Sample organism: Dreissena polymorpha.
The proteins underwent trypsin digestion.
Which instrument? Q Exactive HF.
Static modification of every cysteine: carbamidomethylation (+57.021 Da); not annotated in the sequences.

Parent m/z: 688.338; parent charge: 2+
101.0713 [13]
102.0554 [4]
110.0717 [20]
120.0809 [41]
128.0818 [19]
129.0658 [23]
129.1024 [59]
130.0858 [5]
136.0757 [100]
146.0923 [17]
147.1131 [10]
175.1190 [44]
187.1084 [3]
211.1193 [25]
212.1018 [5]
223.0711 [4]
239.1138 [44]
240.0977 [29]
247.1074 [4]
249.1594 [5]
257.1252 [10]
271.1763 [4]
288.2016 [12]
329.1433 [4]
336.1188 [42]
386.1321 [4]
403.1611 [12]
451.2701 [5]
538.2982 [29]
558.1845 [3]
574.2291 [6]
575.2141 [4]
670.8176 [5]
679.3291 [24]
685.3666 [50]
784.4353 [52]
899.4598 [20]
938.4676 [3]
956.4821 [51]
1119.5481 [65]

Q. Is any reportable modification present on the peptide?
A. The answer is no.

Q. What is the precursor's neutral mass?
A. Using (m/z − 1.00728) × 2, the mass is 1374.661 Da.

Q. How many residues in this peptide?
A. The peptide has 11 residues.

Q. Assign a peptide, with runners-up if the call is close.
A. QQYGDVFSYIR, probability 0.99

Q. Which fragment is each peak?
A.
ion	m/z
a1	101.0713
imm. F	120.0809
imm. Y	136.0757
y1	175.1190
b2-H2O	239.1138
b2-NH3	240.0977
b2	257.1252
y2-NH3	271.1763
y2	288.2016
int YGD	336.1188
b3-NH3	403.1611
y3	451.2701
y4	538.2982
b5-H2O	574.2291
b5-NH3	575.2141
parent-H2O 2+	679.3291
y5	685.3666
y6	784.4353
y7	899.4598
y8-H2O	938.4676
y8	956.4821
y9	1119.5481

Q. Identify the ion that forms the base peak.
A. The peak at m/z 136.0757 belongs to imm. Y, i.e. the immonium ion of tyrosine.

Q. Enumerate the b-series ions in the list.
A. b2.